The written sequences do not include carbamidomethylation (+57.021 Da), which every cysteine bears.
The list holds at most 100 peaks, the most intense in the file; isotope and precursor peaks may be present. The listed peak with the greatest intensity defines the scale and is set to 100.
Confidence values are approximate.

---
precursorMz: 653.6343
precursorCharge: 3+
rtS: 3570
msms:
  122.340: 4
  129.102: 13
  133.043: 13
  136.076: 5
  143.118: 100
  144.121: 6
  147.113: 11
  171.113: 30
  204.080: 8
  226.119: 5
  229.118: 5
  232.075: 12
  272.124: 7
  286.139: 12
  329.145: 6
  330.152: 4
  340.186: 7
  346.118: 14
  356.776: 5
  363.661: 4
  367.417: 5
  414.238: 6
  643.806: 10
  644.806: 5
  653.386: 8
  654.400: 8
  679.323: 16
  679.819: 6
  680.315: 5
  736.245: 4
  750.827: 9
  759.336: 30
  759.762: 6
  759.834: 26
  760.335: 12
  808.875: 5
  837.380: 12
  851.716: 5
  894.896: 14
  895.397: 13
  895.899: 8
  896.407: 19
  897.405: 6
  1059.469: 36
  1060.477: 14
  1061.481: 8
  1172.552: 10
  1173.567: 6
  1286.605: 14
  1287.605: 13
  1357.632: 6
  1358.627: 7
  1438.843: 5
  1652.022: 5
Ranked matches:
#1 GLDGVCANIYNCRSTMK (near certain)
Modifications: only the fixed ones; Chemical formula: C79H131N25O27S3; Monoisotopic mass: 1957.8808 Da; Error: +0.1 ppm; Protein's organism: Trichoplusia ni; Measured neutral mass: 1957.881 Da; Order not fixed by the main ion series: G1-L2, N11-M16
Peaks accounted for:
* 129.102 = y1-H2O
* 133.043 = immonium C(cam)
* 136.076 = immonium Y
* 143.118 = a2
* 144.121 = a2 13C
* 147.113 = y1
* 171.113 = b2
* 204.080 = int(CA-CO)
* 229.118 = int(LD)
* 232.075 = int(CA)
* 272.124 = int(DGV)
* 286.139 = b3
* 346.118 = int(CAN)
* 643.806 = y10 2+
* 679.323 = y11 2+
* 679.819 = y11 2+ 13C
* 680.315 = y11 2+ 13C2
* 750.827 = y12-NH3 2+
* 759.336 = y12 2+
* 759.834 = y12 2+ 13C
* 760.335 = y12 2+ 13C2
* 808.875 = y13 2+
* 837.380 = y14 2+
* 894.896 = y15 2+
* 895.397 = y15 2+ 13C
* 895.899 = y15 2+ 13C2
* 896.407 = y7
* 897.405 = y7 13C
* 1059.469 = y8
* 1060.477 = y8 13C
* 1061.481 = y8 13C2
* 1172.552 = y9
* 1286.605 = y10
* 1287.605 = y10 13C
* 1357.632 = y11
* 1358.627 = y11 13C

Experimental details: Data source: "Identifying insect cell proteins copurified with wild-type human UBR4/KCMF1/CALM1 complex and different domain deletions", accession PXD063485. Derived from Trichoplusia ni. Sample conditions: strain: High Five cells; material: purified recombinant human UBR4/KCMF1/CALM1 complex with copurified insect proteins; extract: HisTrap affinity and size-exclusion purification. The proteins were cleaved with trypsin. These are HCD spectra acquired on Orbitrap Exploris 480.